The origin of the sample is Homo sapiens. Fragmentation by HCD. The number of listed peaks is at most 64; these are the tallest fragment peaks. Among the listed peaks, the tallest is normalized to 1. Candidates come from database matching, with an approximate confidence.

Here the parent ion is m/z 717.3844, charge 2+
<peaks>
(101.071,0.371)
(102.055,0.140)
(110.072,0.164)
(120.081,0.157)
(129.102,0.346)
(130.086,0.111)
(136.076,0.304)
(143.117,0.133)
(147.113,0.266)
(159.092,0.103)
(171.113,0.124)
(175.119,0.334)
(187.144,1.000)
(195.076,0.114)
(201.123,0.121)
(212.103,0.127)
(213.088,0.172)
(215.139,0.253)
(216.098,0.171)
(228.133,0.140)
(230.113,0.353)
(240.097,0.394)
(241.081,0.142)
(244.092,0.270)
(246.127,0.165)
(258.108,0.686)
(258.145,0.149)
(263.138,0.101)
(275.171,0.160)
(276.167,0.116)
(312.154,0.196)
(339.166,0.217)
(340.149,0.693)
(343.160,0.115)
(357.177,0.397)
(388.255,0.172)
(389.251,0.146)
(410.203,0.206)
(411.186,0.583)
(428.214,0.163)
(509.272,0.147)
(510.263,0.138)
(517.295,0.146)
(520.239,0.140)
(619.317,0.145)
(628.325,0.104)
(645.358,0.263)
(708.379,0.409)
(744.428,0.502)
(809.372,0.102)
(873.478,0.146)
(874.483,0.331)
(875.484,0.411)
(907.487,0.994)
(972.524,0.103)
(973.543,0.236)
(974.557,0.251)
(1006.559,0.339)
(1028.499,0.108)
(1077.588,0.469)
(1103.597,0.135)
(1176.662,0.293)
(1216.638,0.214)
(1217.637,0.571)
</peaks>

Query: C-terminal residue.
K, that is, lysine.

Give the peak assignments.
147.11 is y1 | 275.17 is y2 | 388.26 is y3 | 517.30 is y4 | 645.36 is y5 | 744.43 is y6 | 907.49 is y7 | 1006.56 is y8 | 1077.59 is y9 | 1176.66 is y10 | 258.11 is b2 | 357.18 is b3 | 428.21 is b4 | 129.10 is y1-H2O | 130.09 is y1-NH3 | 258.15 is y2-NH3 | 628.33 is y5-NH3 | 240.10 is b2-H2O | 241.08 is b2-NH3 | 339.17 is b3-H2O | 340.15 is b3-NH3 | 410.20 is b4-H2O | 411.19 is b4-NH3 | 509.27 is b5-H2O | 1028.50 is b9-H2O | 101.07 is a1 | 230.11 is a2 | 708.38 is p-H2O++ | 143.12 is int VA-CO | 171.11 is int VA | 228.13 is int VQ | 263.14 is int VY | 520.24 is int YVQE | 102.06 is Imm-E | 136.08 is Imm-Y

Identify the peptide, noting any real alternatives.
QEVAVYVQELQK
How sure: 99%
Alternative assignments: nothing close

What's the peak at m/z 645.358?
m/z 645.358 corresponds to y5, i.e. the last 5 residues (QELQK), charge 1+.

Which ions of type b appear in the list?
b2, b3 and b4.

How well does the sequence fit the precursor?
The mass error is -1.4 ppm, as the calculated m/z is 717.3854.